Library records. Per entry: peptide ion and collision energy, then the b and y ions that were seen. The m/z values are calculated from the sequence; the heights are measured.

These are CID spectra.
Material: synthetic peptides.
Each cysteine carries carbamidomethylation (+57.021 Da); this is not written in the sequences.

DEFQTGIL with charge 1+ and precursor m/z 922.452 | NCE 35
392.145 2 b3
403.255 1 y4
520.204 4 b4
531.314 3 y5
621.251 8 b5
678.273 15 b6
791.357 100 b7

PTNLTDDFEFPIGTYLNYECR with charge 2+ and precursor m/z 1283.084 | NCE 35
426.235 2 b4
464.192 2 y3
527.282 1 b5
627.255 4 y4
642.309 6 b6
741.298 9 y5
757.336 6 b7
854.383 8 y6
904.405 3 b8
1017.446 16 y7
1033.447 8 b9
1118.494 6 y8
1127.012 2 y18²⁺
1175.515 36 y9
1180.516 19 b10
1385.652 100 y11
1390.652 8 b12
1447.674 1 b13
1532.720 36 y12
1548.722 2 b14
1661.763 11 y13
1711.785 1 b15
1808.831 10 y14
1824.869 2 b16
1923.858 6 y15
1938.912 1 b17

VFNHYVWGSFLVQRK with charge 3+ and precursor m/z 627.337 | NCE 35
247.144 7 b2
249.627 1 b4²⁺
265.674 4 y4²⁺
303.214 7 y2
322.216 8 y5²⁺
331.158 1 b5²⁺
361.187 2 b3
395.750 10 y6²⁺
431.272 23 y3
439.266 7 y7²⁺
467.777 13 y8²⁺
473.732 4 b7²⁺
498.246 8 b4
502.243 5 b8²⁺
530.341 49 y4
545.759 67 b9²⁺
560.817 24 y9²⁺
610.351 50 y10²⁺
619.293 14 b10²⁺
643.425 30 y5
661.309 9 b5
675.835 6 b11²⁺
691.883 55 y11²⁺
725.369 2 b12²⁺
760.378 71 b6
789.399 2 b13²⁺
790.493 11 y6
817.434 100 y13²⁺
867.449 15 b14²⁺
877.525 8 y7
890.968 16 y14²⁺
934.547 9 y8
946.457 5 b7
1003.478 5 b8
1090.510 7 b9
1120.626 4 y9
1219.695 5 y10
1237.579 5 b10
1350.663 2 b11

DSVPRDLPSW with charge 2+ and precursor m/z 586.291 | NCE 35
203.066 3 b2
205.097 11 y1
292.129 6 y2
302.135 9 b3
389.182 84 y3
435.727 17 y7²⁺
440.730 9 b8²⁺
484.246 4 b9²⁺
485.261 19 y8²⁺
502.266 3 y4
555.289 3 b5
670.315 4 b6
773.394 2 y6
783.400 100 b7
870.447 98 y7
880.452 3 b8
967.484 30 b9
969.515 3 y8

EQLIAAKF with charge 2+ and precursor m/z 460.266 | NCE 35
166.086 9 y1
258.108 4 b2
294.181 30 y2
331.715 2 y6²⁺
365.218 25 y3
371.193 2 b3
377.727 4 b7²⁺
436.255 100 y4
484.277 2 b4
549.340 15 y5
555.314 1 b5
626.351 4 b6
662.424 11 y6
754.446 5 b7

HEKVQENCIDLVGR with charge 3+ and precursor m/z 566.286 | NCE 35
175.119 2 y1
232.140 11 y2
267.109 10 b2
311.669 2 b5²⁺
331.209 17 y3
336.706 2 y6²⁺
376.190 8 b6²⁺
395.204 2 b3
416.721 10 y7²⁺
433.212 14 b7²⁺
444.293 47 y4
473.742 4 y8²⁺
494.272 5 b4
513.227 21 b8²⁺
538.264 7 y9²⁺
559.320 100 y5
602.293 4 y10²⁺
622.331 9 b5
627.283 45 b10²⁺
651.827 2 y11²⁺
672.404 62 y6
683.825 9 b11²⁺
715.875 37 y12²⁺
733.359 6 b12²⁺
751.373 9 b6
761.870 1 b13²⁺
780.396 46 y13²⁺
832.435 32 y7
865.416 7 b7
946.477 13 y8
1025.447 1 b8
1075.520 3 y9

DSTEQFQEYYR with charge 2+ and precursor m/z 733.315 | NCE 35
304.114 3 b3
338.182 43 y2
379.677 1 y5²⁺
433.157 13 b4
453.211 2 y6²⁺
501.246 52 y3
517.241 6 y7²⁺
561.215 30 b5
581.762 9 y8²⁺
630.288 67 y4
632.286 47 y9²⁺
675.802 12 y10²⁺
708.284 37 b6
758.347 78 y5
836.342 36 b7
905.415 100 y6
965.385 24 b8
1033.474 80 y7
1128.448 35 b9
1162.516 22 y8
1263.564 3 y9
1291.511 24 b10

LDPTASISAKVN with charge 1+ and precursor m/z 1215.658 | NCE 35
431.261 1 y4
518.293 4 y5
585.288 2 b6
631.377 1 y6
698.372 8 b7
718.409 3 y7
785.404 5 b8
789.446 1 y8
856.441 20 b9
984.536 17 b10
987.547 100 y10
1083.604 95 b11

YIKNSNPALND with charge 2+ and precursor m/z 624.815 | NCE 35
248.088 26 y2
277.155 18 b2
361.172 11 y3
405.250 5 b3
409.214 1 b7²⁺
432.209 3 y4
444.732 10 b8²⁺
486.741 3 y9²⁺
501.274 24 b9²⁺
519.293 6 b4
529.262 100 y5
543.283 2 y10²⁺
558.296 48 b10²⁺
606.325 19 b5
643.305 12 y6
720.367 83 b6
730.337 2 y7
817.420 4 b7
844.380 15 y8
888.457 28 b8
972.474 60 y9
1001.541 62 b9
1085.559 1 y10

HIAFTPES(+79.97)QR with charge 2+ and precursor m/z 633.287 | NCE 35
251.150 83 b2
285.655 3 b5²⁺
303.178 21 y2
322.187 14 b3
348.639 2 y5²⁺
399.163 3 y6²⁺
469.256 32 b4
470.176 15 y3
564.758 8 y9²⁺
570.303 37 b5
599.219 11 y4
696.271 33 y5
796.399 8 b7
797.319 32 y6
944.387 27 y7
963.397 2 b8
1015.424 100 y8
1091.456 2 b9
1128.509 6 y9

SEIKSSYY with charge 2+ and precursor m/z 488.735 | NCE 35
182.081 46 y1
217.082 49 b2
330.166 11 b3
345.145 8 y2
380.697 2 y6²⁺
398.198 6 b7²⁺
432.177 2 y3
458.261 3 b4
519.209 5 y4
545.293 2 b5
632.325 7 b6
647.304 33 y5
760.388 100 y6
795.388 90 b7